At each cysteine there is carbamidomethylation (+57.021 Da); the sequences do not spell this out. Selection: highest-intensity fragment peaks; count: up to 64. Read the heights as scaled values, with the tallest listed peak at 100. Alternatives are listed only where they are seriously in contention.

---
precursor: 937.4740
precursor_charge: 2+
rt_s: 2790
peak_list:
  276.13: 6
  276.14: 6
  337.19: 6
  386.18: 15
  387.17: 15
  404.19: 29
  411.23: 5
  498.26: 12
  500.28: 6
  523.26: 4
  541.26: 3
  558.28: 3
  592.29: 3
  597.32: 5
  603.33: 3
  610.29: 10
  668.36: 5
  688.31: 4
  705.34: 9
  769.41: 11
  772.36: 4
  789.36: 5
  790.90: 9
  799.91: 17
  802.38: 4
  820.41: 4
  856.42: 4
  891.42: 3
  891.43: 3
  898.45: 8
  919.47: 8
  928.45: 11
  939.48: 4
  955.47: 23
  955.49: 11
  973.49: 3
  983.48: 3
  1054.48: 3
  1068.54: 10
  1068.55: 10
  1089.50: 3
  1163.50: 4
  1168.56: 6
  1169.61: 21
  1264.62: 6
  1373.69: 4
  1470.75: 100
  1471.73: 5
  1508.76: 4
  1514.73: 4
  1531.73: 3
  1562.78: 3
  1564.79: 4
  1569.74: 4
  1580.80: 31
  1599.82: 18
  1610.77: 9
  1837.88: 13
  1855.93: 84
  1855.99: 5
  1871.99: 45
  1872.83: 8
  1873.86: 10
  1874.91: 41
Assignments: 276.14 (b2), 386.18 (b3-H2O), 387.17 (b3-NH3), 404.19 (b3), 411.23 (y3), 498.26 (y4), 558.28 (b5), 597.32 (y5), 668.36 (y6), 688.31 (b6-NH3), 705.34 (b6), 769.41 (y7), 789.36 (b7-NH3), 790.90 (y15-H2O^2+), 799.91 (y15^2+), 898.45 (y8), 919.47 (b8), 955.47 (y9), 1068.55 (y10), 1169.61 (y11), 1373.69 (y13), 1470.75 (y14), 1580.80 (y15-H2O)
Possible identities: {"QFQPGFTLGETAVSYTK": 0.99}
PTMs: none
Precursor error: +4.1 ppm
Explained intensity: 48%
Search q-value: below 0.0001
Stretches of unproven order: Q1-F2, Y15-K17

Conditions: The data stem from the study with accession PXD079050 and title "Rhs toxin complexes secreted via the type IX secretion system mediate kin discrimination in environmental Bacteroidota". Species: Chryseobacterium nematophagum. Digestion was done with trypsin. The instrument was timsTOF HT.